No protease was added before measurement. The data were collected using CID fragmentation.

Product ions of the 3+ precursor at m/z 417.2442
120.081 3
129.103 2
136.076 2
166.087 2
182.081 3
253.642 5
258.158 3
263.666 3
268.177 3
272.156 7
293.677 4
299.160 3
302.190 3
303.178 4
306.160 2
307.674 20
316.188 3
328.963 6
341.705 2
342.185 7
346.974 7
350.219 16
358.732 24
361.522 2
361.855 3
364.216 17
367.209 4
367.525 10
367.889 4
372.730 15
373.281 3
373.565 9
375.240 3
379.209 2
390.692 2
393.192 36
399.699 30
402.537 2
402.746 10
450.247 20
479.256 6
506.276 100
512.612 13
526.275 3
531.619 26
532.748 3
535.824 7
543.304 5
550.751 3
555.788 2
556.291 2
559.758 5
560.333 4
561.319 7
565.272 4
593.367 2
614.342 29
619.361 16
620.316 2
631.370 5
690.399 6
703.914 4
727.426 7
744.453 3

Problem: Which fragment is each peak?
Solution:
y2 +RM	306.160
y3 +S	393.192
y4 +I	506.276
y4++	253.642
y5 +I	619.361
y6 +A	690.399
y9++ +RFQ	561.319
b4	560.333
b5 +A	631.370
b5++	316.188
b6 +I	744.453
b6++	372.730
b2-NH3	268.177
b4-NH3	543.304
b4-NH3++	272.156
b5-NH3	614.342
b5-NH3++	307.674
b6-NH3	727.426
b6-NH3++	364.216
Imm-F	120.081

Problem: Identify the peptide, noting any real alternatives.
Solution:
1. KRFQAIISRM, firm, 99%

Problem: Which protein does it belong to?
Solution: Cryptochrome-2 (CRY2, Q49AN0), residues 170 to 179.

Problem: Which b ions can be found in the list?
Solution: b4, b5 and b6.

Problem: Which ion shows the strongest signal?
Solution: At m/z 506.276: y4, corresponding to the last 4 residues (ISRM), charge 1+.